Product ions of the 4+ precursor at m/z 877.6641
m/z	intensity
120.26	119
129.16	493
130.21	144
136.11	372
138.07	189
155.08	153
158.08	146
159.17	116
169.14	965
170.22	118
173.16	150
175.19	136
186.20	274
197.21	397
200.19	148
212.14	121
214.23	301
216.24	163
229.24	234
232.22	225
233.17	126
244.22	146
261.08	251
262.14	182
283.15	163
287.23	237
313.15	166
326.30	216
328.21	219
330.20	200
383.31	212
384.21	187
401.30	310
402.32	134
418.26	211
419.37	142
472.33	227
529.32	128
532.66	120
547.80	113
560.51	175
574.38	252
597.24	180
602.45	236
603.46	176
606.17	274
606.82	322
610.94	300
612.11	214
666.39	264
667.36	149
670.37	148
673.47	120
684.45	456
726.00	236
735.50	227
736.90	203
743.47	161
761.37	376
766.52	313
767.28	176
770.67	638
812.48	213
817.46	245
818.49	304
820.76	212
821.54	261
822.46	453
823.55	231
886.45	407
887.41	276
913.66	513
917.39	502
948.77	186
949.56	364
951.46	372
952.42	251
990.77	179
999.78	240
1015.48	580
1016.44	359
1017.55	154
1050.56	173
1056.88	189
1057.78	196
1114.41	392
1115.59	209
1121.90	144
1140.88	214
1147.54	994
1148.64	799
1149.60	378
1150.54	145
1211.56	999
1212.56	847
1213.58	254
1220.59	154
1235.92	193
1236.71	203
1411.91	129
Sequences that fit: {"KGSASNNREIYFTATGQATNNAPVEGYTM[Oxidation]WGR": "99%"}
Theoretical neutral mass: 3506.6273 Da | Precursor error: -0.0 ppm | Bond coverage: 18 of 31 | Precursor neutral mass: 3506.627 Da | Order taken from the database: K1-G2, S3-S5, R8-I10, T13-A14, T15-Q17, A18-T19, N21-A22, G26-Y27, T28-M29
Ions assigned:
y10: 1211.56
b2-NH3: 169.14
y10 isotope: 1212.56
b14^2+: 770.67
y8: 1015.48
b17^2+: 913.66
b12^2+: 684.45
y7: 886.45
y9: 1114.41
imm. Y: 136.11
y8 isotope: 1016.44
b22^3+: 766.52
y2-H2O: 214.23
b11^2+: 610.94
y7 isotope: 887.41
b2: 186.20
y5: 666.39
b19^2+: 999.78
y2: 232.22
b4-H2O: 326.30
y3: 418.26
y9 isotope: 1115.59
b7^2+: 330.20
b20^2+: 1056.88
b5^2+: 216.24
b11: 1220.59
y5 isotope: 667.36
a2 or y1-NH3: 158.08
y1: 175.19
b10^2+: 529.32
imm. F: 120.26

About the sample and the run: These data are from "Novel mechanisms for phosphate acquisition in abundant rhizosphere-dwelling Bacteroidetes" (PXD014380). The sample is from Flavobacterium sp. 316. The digest was prepared with trypsin. What were the spectra measured on? Orbitrap Fusion ETD. Fragment tolerance: 0.5 m/z.